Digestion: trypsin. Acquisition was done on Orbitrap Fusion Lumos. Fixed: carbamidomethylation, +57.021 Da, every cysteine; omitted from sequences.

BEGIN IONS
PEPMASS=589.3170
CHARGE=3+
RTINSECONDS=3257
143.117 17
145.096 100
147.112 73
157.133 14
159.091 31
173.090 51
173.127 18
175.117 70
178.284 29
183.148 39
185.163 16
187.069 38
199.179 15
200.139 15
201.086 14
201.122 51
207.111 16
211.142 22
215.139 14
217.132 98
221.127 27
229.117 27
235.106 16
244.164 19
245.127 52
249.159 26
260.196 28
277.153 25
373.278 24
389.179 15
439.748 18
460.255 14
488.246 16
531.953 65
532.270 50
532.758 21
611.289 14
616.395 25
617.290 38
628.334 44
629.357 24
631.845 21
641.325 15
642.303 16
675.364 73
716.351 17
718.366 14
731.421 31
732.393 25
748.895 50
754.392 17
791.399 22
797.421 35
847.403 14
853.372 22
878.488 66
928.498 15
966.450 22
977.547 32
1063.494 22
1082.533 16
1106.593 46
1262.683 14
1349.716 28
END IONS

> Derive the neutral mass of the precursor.
1764.929 Da, which is the difference m/z − 1.00728 multiplied by 3.

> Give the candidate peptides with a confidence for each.
TAPFSGVEVFN[Deamidated]KDLLK 99%

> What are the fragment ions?
a2 145.096
y1 147.112
b2 173.090
y2 260.196
y3 373.278
int(PFSG) 389.179
y7²⁺ 439.748
int(PFSGV) 488.246
y14³⁺ 531.953
y5 616.395
int(PFSGVE) 617.290
y11²⁺ 631.845
y12²⁺ 675.364
y6 731.421
y13²⁺ 748.895
y14²⁺ 797.421
y7 878.488
y8 977.547
y9 1106.593
y11 1262.683
y12 1349.716